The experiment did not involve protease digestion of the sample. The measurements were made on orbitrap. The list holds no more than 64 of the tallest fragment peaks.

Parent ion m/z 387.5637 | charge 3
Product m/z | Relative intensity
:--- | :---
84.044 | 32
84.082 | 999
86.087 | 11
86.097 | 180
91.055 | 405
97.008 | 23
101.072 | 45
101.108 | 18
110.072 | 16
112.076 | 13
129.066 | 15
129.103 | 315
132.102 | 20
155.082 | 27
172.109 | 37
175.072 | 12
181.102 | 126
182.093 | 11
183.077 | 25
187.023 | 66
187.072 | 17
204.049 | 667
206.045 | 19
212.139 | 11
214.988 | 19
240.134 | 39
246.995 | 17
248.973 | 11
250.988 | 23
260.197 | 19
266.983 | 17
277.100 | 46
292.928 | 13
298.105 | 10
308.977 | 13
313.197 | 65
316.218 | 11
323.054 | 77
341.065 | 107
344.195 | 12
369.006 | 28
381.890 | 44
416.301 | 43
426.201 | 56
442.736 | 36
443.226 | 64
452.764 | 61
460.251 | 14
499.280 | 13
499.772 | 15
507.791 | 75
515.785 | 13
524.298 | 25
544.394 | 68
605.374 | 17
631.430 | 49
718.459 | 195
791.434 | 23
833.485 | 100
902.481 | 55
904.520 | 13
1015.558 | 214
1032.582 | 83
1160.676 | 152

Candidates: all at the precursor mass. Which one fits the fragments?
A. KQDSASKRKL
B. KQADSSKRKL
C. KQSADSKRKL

KQADSSKRKL (B). Matched b and y ions by option: 9 for A, 12 for B and 10 for C.

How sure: 99%
Ion assignments:
immonium Q-NH3	84.044
immonium K-NH3	84.082
immonium L/I	86.097
immonium Q	101.072
a1	101.108
y1	132.102
b2-NH3	240.134
y2	260.197
y5 2+	316.218
precursor-NH3 3+	381.890
y3	416.301
b4-NH3	426.201
b8-NH3 2+	442.736
b4	443.226
y8 2+	452.764
y9-H2O 2+	507.791
y4	544.394
y5	631.430
y6	718.459
y7	833.485
y8	904.520
y9-NH3	1015.558
y9	1032.582
precursor	1160.676